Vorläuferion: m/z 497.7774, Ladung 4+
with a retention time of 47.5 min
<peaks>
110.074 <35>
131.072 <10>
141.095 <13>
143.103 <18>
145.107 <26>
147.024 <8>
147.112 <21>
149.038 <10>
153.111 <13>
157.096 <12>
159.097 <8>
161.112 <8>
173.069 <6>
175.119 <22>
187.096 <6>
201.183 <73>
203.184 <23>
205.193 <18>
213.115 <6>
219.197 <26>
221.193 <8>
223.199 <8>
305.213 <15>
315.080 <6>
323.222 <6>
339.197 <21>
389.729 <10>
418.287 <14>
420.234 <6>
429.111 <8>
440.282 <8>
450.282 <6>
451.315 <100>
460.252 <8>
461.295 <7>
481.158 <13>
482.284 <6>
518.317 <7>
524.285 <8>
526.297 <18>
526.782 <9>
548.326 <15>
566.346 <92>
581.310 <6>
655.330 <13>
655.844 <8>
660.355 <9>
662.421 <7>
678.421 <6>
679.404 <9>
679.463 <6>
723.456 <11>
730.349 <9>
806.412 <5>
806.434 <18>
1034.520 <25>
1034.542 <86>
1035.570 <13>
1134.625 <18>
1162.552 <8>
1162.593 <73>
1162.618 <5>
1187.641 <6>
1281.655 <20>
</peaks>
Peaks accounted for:
451.315	y1 +K(itraq8)
566.346	y2 +D
339.197	b3^2 +(itraq8)-TRD
806.434	b4 +E
460.252	b5^2 +L
1034.542	b6 +D
1162.593	b7 +Q
655.330	b8^2 +F
548.326	y2-H2O
526.297	y6-H2O^2
526.782	y6-NH3^2
660.355	b3-NH3
305.213	intact tag
ID: (itraq8)-TRDELDQFLDK(itraq8) [confident]
Elemental formula: C73[13C]14H142N22[15N]2O28 | Calculated mass: 1987.0836 Da | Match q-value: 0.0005 | Protein: Ribosome biogenesis protein BOP1 (BOP1, Q14137) | Precursor neutral mass: 1987.080 Da

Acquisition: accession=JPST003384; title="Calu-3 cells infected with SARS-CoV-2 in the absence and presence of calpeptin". The sample derives from Homo sapiens. The sample: strain: Calu-3; material: cells. The protease used was trypsin. Tandem mass spectra were obtained on TripleTOF 5600.